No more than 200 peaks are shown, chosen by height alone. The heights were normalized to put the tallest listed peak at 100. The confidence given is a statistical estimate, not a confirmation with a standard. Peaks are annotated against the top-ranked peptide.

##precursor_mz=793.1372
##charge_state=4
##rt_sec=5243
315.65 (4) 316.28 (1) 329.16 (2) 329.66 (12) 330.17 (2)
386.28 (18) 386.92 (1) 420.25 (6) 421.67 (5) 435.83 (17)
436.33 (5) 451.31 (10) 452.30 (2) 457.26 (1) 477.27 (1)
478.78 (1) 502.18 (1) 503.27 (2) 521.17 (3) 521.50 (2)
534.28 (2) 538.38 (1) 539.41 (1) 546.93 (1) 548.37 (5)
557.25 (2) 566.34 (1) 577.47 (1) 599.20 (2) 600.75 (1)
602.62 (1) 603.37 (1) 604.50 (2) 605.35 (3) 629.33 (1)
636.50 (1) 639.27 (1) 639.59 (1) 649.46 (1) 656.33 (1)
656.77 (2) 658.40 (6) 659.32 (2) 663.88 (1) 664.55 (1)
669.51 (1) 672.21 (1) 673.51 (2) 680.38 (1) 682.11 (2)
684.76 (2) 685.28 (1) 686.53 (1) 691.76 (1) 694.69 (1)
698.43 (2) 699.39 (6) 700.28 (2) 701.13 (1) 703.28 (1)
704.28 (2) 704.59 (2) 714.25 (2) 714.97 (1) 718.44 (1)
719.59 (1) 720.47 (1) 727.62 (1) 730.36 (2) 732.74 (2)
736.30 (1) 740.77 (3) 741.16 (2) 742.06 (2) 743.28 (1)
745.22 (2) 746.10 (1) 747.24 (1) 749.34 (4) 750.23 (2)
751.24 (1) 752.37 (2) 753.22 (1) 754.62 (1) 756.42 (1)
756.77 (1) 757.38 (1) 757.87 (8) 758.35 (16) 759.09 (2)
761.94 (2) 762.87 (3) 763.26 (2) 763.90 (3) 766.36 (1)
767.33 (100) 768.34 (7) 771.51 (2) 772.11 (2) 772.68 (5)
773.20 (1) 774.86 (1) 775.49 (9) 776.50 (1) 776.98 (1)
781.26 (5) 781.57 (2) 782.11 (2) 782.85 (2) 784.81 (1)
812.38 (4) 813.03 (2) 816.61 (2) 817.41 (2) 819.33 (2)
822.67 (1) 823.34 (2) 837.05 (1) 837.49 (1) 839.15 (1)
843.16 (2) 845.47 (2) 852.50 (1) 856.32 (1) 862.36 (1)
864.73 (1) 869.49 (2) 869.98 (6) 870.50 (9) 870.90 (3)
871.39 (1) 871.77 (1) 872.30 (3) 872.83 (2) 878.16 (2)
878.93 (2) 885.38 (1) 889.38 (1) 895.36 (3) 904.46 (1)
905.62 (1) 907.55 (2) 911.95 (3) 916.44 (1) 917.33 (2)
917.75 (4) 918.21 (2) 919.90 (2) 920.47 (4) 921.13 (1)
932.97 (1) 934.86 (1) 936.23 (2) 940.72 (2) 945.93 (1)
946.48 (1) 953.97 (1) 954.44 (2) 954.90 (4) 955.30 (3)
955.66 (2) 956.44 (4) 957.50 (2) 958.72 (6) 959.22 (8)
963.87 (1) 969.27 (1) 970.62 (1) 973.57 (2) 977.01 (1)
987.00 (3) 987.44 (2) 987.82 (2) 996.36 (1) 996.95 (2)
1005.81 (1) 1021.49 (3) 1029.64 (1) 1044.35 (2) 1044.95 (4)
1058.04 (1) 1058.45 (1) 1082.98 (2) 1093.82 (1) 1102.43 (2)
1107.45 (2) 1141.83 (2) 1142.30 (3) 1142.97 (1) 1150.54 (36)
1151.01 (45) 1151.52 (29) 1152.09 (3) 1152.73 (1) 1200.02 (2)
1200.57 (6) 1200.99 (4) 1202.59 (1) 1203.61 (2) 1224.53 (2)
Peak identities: {"605.35": "y6", "704.28": "y7 +V", "956.44": "y9 +HD", "1151.01": "y21(2+)", "767.33": "y21(3+)", "420.25": "b1 +[TMTpro]-D", "521.17": "b2 +T", "329.66": "b3(2+) +H", "771.51": "b4 +L", "386.28": "b4(2+)", "870.50": "b5 +V", "435.83": "b5(2+)", "957.50": "y9 iso1"}
Sequence: [TMTpro]-DTHLVPDDNDAAWNVFVHDVASGTNR (confidence 99%)
Molecular formula: C131[13C]7H206N38[15N]2O46; Precursor error: +0.4 ppm; Bonds covered: 8 of 25; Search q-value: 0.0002; From protein: WD40 domain protein beta Propeller (KY5_5701, A0A291QG87); Position in protein: 288-313; Precursor neutral mass: 3168.520 Da; Stretches of unproven order: P6-V17, H18-D19, A21-R26

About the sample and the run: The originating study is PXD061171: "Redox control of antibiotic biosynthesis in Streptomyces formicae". Species sampled: Streptomyces formicae. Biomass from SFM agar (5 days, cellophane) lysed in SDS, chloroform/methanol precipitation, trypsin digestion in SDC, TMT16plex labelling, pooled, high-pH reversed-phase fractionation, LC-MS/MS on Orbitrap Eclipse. Experimental condition: material: whole-cell biomass; medium: SFM agar; time: 5 days growth. The protein sample was treated with trypsin for digestion. Fragmentation by CID; spectra measured on Orbitrap Eclipse. Fragments were measured at unit resolution, so match them within 0.5 m/z.